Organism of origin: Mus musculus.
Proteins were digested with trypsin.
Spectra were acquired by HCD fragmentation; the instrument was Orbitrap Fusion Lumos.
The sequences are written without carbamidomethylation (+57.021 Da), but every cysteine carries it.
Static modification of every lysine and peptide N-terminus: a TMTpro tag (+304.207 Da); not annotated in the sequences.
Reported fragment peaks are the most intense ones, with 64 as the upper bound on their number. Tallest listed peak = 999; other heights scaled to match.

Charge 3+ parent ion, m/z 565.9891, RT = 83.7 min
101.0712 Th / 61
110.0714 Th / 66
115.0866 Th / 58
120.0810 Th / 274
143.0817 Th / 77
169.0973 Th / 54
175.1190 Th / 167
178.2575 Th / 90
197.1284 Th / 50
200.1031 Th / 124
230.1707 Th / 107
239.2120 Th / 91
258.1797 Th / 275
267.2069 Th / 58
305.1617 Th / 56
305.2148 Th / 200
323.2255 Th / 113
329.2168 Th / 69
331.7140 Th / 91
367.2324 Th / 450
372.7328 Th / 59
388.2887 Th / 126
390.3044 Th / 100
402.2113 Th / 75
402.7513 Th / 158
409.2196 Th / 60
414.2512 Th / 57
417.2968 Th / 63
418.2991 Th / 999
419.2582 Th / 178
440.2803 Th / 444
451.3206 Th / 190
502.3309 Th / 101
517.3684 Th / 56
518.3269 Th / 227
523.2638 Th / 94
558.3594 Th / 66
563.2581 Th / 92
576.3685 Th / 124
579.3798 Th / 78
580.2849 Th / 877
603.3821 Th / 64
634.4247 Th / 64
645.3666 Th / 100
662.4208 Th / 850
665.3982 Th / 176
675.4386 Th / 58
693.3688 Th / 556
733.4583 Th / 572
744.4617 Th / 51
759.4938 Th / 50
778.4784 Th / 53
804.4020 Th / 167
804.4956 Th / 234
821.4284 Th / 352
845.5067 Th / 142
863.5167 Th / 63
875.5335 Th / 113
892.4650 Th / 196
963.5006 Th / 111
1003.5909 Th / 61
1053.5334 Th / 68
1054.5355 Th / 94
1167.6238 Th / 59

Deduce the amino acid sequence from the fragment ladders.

Precursor: m/z 565.9891; charge: 3+; neutral mass: 1694.945 Da.

y ions read from the C-terminal end; the starting point is water plus a proton (19.018):
y1 175.1190: +156.1012 = R
y3 409.2196: +234.1006 = possibly A + Y, or F + S, or H + P
y4 523.2638: +114.0442 = N
y5 580.2849: +57.0211 = G
y6 693.3688: +113.0839 = L/I
y7 821.4284: +128.0596 = Q
y8 892.4650: +71.0366 = A
y9 963.5006: +71.0356 = A
Whole peptide (MH+) minus the last y ion: 732.45 = an unresolved gap

With a proton (1.007) as the starting point, the b ladder from the N-terminus reads:
b1 418.2991: +417.2918 = L/I with the terminal +304.21
b3 662.4208: +244.1217 = possibly F + P, or L/I + M
b4 733.4583: +71.0375 = A
b5 804.4956: +71.0373 = A
b6 875.5335: +71.0379 = A
b7 1003.5909: +128.0574 = Q

Partial sequence: L(244.1217 Da)AAAQLGN(234.1006 Da)R. Leu and Ile weigh the same, so both are written L.

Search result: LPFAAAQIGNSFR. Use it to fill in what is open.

PF weighs 244.121, for the gap of 244.1217.
SF weighs 234.100, for the gap of 234.1006.
Calculated mass 1694.943 Da; observed 1694.945 Da.

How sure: 0.99
Explained peaks: 175.1190 -> y1+ +R; 409.2196 -> y3+ +SF; 523.2638 -> y4+ +N; 580.2849 -> y5+ +G; 693.3688 -> y6+ +I; 821.4284 -> y7+ +Q; 892.4650 -> y8+ +A; 963.5006 -> y9+ +A; 418.2991 -> b1+ +L; 662.4208 -> b3+ +PF; 733.4583 -> b4+ +A; 804.4956 -> b5+ +A; 875.5335 -> b6+ +A; 1003.5909 -> b7+ +Q; 305.1617 -> y2-NH3+; 563.2581 -> y5-NH3+; 804.4020 -> y7-NH3+; 402.2113 -> y7-H2O++; 390.3044 -> a1+; 634.4247 -> a3+; 115.0866 -> AA-CO internal; 143.0817 -> AA internal; 200.1031 -> AQ internal; 101.0712 -> Imm-Q; 120.0810 -> Imm-F; 305.2148 -> tag ion